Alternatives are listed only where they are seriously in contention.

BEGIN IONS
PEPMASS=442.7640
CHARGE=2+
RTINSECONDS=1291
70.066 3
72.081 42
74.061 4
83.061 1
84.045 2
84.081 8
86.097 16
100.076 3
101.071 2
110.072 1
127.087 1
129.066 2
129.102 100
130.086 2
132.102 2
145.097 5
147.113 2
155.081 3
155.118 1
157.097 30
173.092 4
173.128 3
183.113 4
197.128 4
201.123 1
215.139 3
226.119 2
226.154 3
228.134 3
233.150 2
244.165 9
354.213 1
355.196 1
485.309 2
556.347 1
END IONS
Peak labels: 129.102: a2+, 72.081: imm. V, 157.097: b2+, 86.097: imm. L/I, 244.165: y2+, 84.081: imm. K-NH3, 145.097: internal AT-CO, 173.092: internal AT, 74.061: imm. T, 155.081: internal AT-H2O, 70.066: imm. P, 226.154: y2-H2O+, 228.134: b3+, 147.113: y1+, 101.071: imm. Q, 84.045: imm. Q-NH3, 485.309: y4+, 226.119: internal QP, 130.086: y1-NH3+, 355.196: y3-NH3+, 556.347: y5+, 354.213: y3-H2O+
ID: GVATALQPK
Conf.: very high
Competing matches: none found
Modifications: none
Molecular formula: C39H69N11O12
Calculated mass: 883.5127 Da
Precursor error: +0.8 ppm
Share of listed intensity explained: 89%
Bonds covered: 6 of 8
Protein's organism: Priestia megaterium
Observed mass: 883.513 Da
Order taken from the database: G1-V2, L6-Q7

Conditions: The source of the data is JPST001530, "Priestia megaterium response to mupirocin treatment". The sample was obtained from Priestia megaterium NBRC 15308 = ATCC 14581. The study examines the expression of two isoleucyl-tRNA synthetase genes (ileS1, constitutive; ileS2, stress-induced and conferring mupirocin resistance) in Priestia megaterium. Cells were grown under control conditions and with mupirocin, and their proteomes were analysed. Conditions of this sample: strain: NBRC 15308 (ATCC 14581). Protease: trypsin. The peptides were measured on Q Exactive.